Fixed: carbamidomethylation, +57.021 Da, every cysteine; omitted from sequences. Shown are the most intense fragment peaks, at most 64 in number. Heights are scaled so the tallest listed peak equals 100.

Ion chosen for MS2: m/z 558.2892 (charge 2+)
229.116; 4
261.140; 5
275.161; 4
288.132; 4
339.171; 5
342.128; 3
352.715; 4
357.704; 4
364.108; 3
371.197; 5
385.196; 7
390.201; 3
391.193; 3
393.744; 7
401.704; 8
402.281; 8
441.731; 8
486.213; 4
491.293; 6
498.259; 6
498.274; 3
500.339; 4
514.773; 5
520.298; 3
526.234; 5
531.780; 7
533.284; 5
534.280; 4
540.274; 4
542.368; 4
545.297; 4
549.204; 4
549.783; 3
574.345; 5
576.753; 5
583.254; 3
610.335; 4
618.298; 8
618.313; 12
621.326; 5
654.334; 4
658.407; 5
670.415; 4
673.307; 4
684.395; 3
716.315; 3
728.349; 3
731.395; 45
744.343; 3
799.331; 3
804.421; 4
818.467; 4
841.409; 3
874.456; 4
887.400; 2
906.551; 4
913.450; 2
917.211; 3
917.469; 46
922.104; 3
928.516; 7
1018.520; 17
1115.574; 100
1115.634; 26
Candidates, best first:
  PTWLEVDAGK [0.99]
Chemical formula: C51H78N12O16
Intensity explained: 47%
Bond coverage: 6 of 9
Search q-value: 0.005
Organism: Escherichia coli
Fragment ions:
390.201 y4
618.313 y6 +EV
731.395 y7 +L
917.469 y8 +W
1018.520 y9 +T
498.274 b4
841.409 b7 +EVD
549.783 parent-NH3 2+
1115.574 parent

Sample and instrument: Sample from Escherichia coli. Peptides were generated by digestion with trypsin. Note that the instrument was timsTOF Pro 2.